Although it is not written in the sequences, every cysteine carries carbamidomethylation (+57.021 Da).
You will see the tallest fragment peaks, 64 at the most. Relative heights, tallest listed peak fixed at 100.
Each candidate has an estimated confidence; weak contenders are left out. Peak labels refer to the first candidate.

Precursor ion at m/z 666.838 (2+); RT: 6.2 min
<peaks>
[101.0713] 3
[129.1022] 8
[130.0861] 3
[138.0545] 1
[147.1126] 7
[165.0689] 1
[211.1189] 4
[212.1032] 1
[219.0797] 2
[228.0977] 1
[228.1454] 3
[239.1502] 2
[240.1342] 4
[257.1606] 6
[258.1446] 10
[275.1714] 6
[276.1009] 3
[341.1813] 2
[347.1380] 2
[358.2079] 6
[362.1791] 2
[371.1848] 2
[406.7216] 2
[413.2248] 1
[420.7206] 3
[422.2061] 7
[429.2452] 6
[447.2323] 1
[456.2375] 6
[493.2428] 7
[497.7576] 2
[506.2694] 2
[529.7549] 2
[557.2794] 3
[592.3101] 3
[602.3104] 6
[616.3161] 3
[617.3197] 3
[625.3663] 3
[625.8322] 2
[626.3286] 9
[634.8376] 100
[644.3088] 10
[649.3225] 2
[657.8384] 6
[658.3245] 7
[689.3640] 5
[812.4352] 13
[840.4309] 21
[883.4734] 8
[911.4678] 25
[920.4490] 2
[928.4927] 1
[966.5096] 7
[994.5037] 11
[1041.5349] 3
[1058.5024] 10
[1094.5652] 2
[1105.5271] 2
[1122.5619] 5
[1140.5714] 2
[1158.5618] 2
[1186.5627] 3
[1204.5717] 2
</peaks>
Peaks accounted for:
ion	m/z
y(1) +K	147.1126
y(2) +Q	275.1714
y(3) +M(+15.99)	422.2061
y(4) +A	493.2428
y(5) +V	592.3101
y(6) +P	689.3640
y(9) +GSS	920.4490
y(11) +GQ	1105.5271
b(2) +AR	228.1454
b(4) +GQ	413.2248
b(6) +GS	557.2794
b(7) +S	644.3088
b(8) 2+ +P	371.1848
b(9) +V	840.4309
b(9) 2+	420.7206
b(10) +A	911.4678
b(10) 2+	456.2375
b(11) +M(+15.99)	1058.5024
b(11) 2+	529.7549
b(12) +Q	1186.5627
y(1)-H2O	129.1022
y(1)-NH3	130.0861
y(2)-H2O	257.1606
y(2)-NH3	258.1446
y(3)-CH4SO	358.2079
y(4)-CH4SO	429.2452
y(6)-CH4SO	625.3663
y(11)-CH4SO	1041.5349
b(2)-NH3	211.1189
b(8)-H2O 2+	362.1791
b(10)-H2O 2+	447.2323
b(11)-CH4SO	994.5037
b(12)-CH4SO	1122.5619
a(7)	616.3161
a(9)	812.4352
a(10)	883.4734
a(12)	1158.5618
prec-CH4SO 2+	634.8376
prec-H2O 2+	657.8384
prec-NH3 2+	658.3245
internal-AM(+15.99)	219.0797
internal-M(+15.99)Q	276.1009
internal-AM(+15.99)Q	347.1380
immonium Q	101.0713
Match: ARGQGSSPVAM(+15.99)QK, almost certain, 99%
PTMs: oxidation on M11
Monoisotopic mass: 1331.6616 Da
Backbone bonds with an ion: 9 of 12
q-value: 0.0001
Precursor neutral mass: 1331.661 Da
Order not shown by the fragments: A1-R2, G3-Q4, G5-S6

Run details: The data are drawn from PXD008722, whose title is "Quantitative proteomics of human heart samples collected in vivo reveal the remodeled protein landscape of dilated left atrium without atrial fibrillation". Sample organism: Homo sapiens. Recorded for this sample: material: right atrium biopsy; clinical group: mitral valve regurgitation; fraction: 10. Digestion was done with trypsin. Precursors were fragmented using HCD; instrument: Q Exactive.